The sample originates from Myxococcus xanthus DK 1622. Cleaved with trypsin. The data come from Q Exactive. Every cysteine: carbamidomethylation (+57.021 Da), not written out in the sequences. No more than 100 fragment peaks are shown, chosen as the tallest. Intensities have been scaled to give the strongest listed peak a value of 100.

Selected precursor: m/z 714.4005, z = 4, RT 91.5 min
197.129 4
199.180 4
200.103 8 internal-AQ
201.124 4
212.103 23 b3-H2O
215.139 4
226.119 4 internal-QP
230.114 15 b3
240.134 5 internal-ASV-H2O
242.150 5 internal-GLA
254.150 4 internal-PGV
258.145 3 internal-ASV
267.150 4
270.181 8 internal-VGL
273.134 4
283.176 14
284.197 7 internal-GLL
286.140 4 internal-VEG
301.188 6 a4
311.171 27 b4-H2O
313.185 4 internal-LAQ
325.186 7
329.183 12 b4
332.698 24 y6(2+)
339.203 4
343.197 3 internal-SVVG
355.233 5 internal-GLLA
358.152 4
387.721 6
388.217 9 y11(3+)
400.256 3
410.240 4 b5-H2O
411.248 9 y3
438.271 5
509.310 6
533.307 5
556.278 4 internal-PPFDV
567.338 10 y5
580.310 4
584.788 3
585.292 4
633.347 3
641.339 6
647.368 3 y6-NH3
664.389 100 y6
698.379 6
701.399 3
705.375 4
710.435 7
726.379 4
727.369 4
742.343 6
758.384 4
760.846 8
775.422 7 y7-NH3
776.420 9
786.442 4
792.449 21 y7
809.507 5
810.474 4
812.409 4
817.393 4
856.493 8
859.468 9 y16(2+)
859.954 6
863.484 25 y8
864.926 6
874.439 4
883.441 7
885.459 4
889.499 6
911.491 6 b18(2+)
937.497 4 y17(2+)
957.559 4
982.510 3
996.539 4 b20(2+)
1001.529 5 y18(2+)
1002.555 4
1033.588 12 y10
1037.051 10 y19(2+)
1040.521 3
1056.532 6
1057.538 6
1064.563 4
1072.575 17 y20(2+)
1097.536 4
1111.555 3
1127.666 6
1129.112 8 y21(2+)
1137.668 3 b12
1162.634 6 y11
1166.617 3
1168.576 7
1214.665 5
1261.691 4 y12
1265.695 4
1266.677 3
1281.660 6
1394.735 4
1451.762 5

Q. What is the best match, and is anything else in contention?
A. AASVVGLLAAQRPPFDVEGLAQPGVVHR [firm, 99%]